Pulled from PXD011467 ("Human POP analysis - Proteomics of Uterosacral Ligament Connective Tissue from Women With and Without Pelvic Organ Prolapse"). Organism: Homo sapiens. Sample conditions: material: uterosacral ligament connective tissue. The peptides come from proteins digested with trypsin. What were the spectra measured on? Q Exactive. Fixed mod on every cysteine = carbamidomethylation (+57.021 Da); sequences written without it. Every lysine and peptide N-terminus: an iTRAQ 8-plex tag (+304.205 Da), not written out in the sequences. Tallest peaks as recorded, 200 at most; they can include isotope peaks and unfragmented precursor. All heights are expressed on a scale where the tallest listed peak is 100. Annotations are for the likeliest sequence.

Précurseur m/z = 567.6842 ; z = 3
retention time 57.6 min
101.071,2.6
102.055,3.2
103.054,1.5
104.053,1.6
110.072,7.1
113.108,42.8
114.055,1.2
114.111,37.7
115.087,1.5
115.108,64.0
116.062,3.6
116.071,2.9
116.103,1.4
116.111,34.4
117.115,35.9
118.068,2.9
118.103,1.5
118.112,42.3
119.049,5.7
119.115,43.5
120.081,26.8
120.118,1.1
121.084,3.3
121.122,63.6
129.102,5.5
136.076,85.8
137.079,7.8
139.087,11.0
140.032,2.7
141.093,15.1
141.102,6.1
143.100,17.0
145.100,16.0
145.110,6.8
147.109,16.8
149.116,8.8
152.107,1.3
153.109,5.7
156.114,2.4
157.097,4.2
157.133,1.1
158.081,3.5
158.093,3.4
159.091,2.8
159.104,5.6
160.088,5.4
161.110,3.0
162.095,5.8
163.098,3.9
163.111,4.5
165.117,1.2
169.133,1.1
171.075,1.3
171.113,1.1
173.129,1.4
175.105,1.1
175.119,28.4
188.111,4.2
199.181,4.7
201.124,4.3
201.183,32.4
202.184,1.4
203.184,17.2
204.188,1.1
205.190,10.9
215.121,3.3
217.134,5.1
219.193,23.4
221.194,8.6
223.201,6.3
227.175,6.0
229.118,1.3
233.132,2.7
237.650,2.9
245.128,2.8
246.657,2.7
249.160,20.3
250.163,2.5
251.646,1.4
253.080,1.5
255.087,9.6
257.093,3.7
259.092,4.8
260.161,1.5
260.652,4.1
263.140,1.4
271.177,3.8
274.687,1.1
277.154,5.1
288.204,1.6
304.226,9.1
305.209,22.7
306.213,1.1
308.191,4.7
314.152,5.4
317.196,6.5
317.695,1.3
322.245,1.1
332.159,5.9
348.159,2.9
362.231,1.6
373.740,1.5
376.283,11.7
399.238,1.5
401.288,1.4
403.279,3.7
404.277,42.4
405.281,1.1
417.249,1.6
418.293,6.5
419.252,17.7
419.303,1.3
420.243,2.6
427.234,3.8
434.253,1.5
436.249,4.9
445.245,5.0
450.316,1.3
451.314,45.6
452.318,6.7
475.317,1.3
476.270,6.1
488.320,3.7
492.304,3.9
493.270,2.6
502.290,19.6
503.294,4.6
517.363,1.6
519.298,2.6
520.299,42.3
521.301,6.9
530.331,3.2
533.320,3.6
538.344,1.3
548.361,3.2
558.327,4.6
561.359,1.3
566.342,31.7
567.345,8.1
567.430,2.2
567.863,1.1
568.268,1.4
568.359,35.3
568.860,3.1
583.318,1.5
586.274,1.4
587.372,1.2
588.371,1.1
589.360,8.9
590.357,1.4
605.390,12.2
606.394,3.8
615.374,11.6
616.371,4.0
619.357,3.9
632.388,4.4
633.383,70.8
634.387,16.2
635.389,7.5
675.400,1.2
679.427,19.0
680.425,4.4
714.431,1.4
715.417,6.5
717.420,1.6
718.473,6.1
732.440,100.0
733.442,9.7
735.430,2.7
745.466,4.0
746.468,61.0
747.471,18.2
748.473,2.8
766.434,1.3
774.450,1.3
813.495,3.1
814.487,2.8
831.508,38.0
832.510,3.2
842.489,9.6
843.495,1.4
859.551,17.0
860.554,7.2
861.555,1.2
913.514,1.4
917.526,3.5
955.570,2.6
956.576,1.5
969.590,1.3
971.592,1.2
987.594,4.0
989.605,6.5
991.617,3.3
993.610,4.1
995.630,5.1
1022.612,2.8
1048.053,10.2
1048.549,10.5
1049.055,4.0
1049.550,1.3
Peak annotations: 113.108 = reporter ion, 114.111 = reporter ion, 115.108 = reporter ion, 116.103 = reporter ion, 116.111 = reporter ion, 117.115 = reporter ion, 118.103 = reporter ion, 118.112 = reporter ion, 119.115 = reporter ion, 120.118 = reporter ion, 121.122 = reporter ion, 136.076 = Y immonium, 137.079 = Y immonium isotope, 305.209 = intact tag, 306.213 = intact tag isotope, 419.252 = b1, 451.314 = y1, 452.318 = y1 isotope, 492.304 = a2, 502.290 = b2-H2O, 503.294 = b2-H2O isotope, 520.299 = b2, 521.301 = b2 isotope, 605.390 = a3, 606.394 = a3 isotope, 615.374 = b3-H2O, 633.383 = b3, 634.387 = b3 isotope, 635.389 = b3 2nd isotope, 679.427 = y3, 680.425 = y3 isotope, 718.473 = a4, 746.468 = b4, 747.471 = b4 isotope, 748.473 = b4 2nd isotope, 842.489 = y4, 843.495 = y4 isotope, 859.551 = b5, 860.554 = b5 isotope, 861.555 = b5 2nd isotope, 955.570 = y5, 956.576 = y5 isotope, 1022.612 = b6
Possible sequences: {"NTLIIYLDK": 0.99}
Calculated mass: 1700.0334 Da | Matched intensity: 48% | Bonds covered: 7 of 8 | Measured neutral mass: 1700.031 Da | Order not shown by the fragments: L7-D8